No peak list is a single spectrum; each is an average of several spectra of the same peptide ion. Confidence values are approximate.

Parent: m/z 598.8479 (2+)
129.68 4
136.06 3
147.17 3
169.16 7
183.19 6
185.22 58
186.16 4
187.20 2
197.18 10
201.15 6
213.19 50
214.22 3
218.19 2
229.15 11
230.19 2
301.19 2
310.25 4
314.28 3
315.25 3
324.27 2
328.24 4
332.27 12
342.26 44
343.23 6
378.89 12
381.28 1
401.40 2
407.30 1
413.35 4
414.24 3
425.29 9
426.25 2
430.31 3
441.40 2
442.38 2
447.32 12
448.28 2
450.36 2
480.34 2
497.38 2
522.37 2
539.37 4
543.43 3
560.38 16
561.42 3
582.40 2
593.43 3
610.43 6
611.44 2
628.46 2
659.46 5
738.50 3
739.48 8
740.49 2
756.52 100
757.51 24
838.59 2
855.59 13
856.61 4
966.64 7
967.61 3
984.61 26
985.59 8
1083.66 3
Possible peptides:
* IVEVPVIDNAK, 0.99
Mods: none; Molecular formula: C54H93N13O17; Matched intensity: 77%; Bonds covered: 10 of 10; Order not fixed by the main ion series: none
Labelled peaks: 147.17 (y1+) | 185.22 (a2+) | 201.15 (y2-NH3+) | 213.19 (b2+) | 218.19 (y2+) | 324.27 (b3-H2O+) | 332.27 (y3+) | 342.26 (b3+) | 378.89 (y7++) | 413.35 (a4+) | 430.31 (y4-NH3+) | 441.40 (b4+) | 447.32 (y4+) | 448.28 (y4+ isotope) | 543.43 (y5-NH3+) | 560.38 (y5+) | 561.42 (y5+ isotope) | 659.46 (y6+) | 738.50 (y7-H2O+) | 739.48 (y7-NH3+) | 740.49 (y7-NH3+ isotope) | 756.52 (y7+) | 757.51 (y7+ isotope) | 855.59 (y8+) | 856.61 (y8+ isotope) | 966.64 (y9-H2O+) | 984.61 (y9+) | 985.59 (y9+ isotope) | 1083.66 (y10+)

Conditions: Material from Zea mays was analysed. The fragments were produced by HCD. The fragment scans are low resolution (about ±0.5 m/z).